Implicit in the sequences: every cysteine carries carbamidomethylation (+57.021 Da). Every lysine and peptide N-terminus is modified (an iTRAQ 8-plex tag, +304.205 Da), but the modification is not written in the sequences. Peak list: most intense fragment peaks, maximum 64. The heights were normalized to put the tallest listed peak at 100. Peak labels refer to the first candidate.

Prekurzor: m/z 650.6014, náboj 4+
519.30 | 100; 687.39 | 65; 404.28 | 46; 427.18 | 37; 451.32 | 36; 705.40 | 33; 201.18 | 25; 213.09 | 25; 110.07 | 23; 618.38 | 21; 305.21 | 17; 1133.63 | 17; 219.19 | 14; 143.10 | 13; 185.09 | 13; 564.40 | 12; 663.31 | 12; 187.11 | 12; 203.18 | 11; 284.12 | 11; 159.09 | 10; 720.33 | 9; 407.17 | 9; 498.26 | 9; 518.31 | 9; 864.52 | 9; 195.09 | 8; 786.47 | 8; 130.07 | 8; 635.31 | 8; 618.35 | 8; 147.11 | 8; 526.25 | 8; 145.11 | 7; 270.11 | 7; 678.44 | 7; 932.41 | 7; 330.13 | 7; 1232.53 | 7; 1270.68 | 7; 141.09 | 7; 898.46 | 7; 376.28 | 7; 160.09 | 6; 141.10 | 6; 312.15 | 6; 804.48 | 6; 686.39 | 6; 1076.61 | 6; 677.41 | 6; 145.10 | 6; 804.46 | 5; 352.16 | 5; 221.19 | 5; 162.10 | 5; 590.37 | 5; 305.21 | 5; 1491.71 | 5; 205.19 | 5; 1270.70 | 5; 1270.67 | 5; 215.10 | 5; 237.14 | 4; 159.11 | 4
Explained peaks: 451.32: y1+ +K | 564.40: y2+ +L | 678.44: y3+ +N | 864.52: y4+ +W | 1076.61: y6+ +PD | 1133.63: y7+ +G | 1270.68: y8+ +H | 898.46: y13++ | 404.28: b1+ +V | 519.30: b2+ +D | 618.38: b3+ +V | 705.40: b4+ +S | 687.39: b4-H2O+ | 786.47: b5-H2O+ | 376.28: a1+ | 590.37: a3+ | 677.41: a4+ | 159.11: internal VS-CO | 185.09: internal PD-CO | 187.11: internal VS | 195.09: internal HG | 213.09: internal PD | 215.10: internal DV | 237.14: internal VH | 270.11: internal GPD | 312.15: internal VPD | 352.16: internal DVH | 407.17: internal HGPD | 427.18: internal PDVD | 526.25: internal PDVDV | 663.31: internal PDVDVH | 110.07: imm H | 159.09: imm W | 305.21: intact tag
Hits:
1) VDVSVPDVDVHGPDWNLK | confident
Modified residues: only the fixed ones; Chemical formula: C103[13C]14H183N29[15N]2O35; Mass error: -5.3 ppm; Intensity explained: 70%; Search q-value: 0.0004; Protein: AHNAK nucleoprotein (Ahnak, E9Q616); Protein positions: 979-996; Organism: Mus musculus; Order not shown by the fragments: P6-V10, P13-D14

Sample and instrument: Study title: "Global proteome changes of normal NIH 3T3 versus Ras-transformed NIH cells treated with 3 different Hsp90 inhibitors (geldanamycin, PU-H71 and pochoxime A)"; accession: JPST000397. Derived from Mus musculus. An isogenic pair of normal and Ras-transformed NIH-3T3 mouse fibroblasts was used to test how three chemically different Hsp90 inhibitors (geldanamycin, PU-H71, pochoxime A) change the proteome, and whether transformed cells are more sensitive. Cells were treated at IC25 doses or with DMSO for 24 h, and the eight conditions were multiplexed with iTRAQ 8-plex in three biological experiments, each fractionated before LC-MS/MS. The sample: material: cultured fibroblast cells; time: 24 h treatment; medium: DMEM with 10% fetal bovine serum; mixed in run: normal NIH-3T3 and Ras-transformed NIH-3T3 cells treated with vehicle (DMSO), geldanamycin, PU-H71 or pochoxime A. Protein digestion was performed with trypsin. Measured on TripleTOF 5600.